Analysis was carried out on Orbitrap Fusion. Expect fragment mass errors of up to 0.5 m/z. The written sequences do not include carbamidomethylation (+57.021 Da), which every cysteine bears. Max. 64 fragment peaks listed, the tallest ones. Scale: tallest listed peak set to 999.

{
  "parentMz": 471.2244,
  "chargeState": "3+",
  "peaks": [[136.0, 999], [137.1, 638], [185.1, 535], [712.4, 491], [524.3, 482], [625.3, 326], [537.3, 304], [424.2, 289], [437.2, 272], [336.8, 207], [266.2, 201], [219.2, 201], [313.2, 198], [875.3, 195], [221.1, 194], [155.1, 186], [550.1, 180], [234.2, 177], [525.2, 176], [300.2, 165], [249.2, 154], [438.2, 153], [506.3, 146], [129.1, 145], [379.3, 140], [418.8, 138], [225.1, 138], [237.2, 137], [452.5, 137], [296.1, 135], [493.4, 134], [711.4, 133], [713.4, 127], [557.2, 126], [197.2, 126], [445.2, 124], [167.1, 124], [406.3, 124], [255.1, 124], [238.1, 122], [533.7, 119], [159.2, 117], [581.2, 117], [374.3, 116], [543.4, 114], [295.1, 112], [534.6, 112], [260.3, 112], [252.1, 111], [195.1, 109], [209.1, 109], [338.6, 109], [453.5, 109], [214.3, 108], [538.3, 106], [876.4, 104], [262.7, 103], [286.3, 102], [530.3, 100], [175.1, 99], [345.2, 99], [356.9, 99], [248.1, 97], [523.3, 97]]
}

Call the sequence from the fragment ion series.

With a charge of 3+, the precursor at m/z 471.2244 amounts to 1410.651 Da as a neutral molecule.

We read the y series from the C-terminus, starting from water plus a proton (19.018):
y 185.1: +166.1 = residues not identified by this step
y 300.2: +115.1 = D
y 437.2: +137.0 = H
y 524.3: +87.1 = S
y 625.3: +101.0 = T
y 712.4: +87.1 = S
y 875.3: +162.9 = Y
From the end of the y ladder to the whole peptide (MH+): 536.4 = residues not identified by this step

b ladder, read from the N-terminal end, beginning with a proton (1.007):
b2 159.2: +158.2 = tentatively A + S, or G + T, order unknown
b3 296.1: +136.9 = H
b4 424.2: +128.1 = K/Q
b5 537.3: +113.1 = L/I

Result: {158.2}H(K/Q)LYSTSHD{166.1}, incomplete where a mass is shown. L = Leu or Ile.

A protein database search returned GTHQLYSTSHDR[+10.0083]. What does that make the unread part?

158.2 = GT (calculated 158.069)
166.1 = R[+10.0083] (calculated 166.109)
The whole peptide comes to 1410.652 Da, against 1410.651 measured.

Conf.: near certain, 99%
What each peak is: {"185.1": "y1 +R[+10.0083]", "300.2": "y2 +D", "437.2": "y3 +H", "524.3": "y4 +S", "625.3": "y5 +T", "712.4": "y6 +S", "356.9": "y6^2", "875.3": "y7 +Y", "159.2": "b2 +GT", "296.1": "b3 +H", "424.2": "b4 +Q", "537.3": "b5 +L", "445.2": "b8^2 +YST", "167.1": "y1-18", "506.3": "y4-18", "136.0": "imm(Y)", "525.2": "y4 M+1", "538.3": "b5 M+1", "713.4": "y6 M+1", "876.4": "y7 M+1"}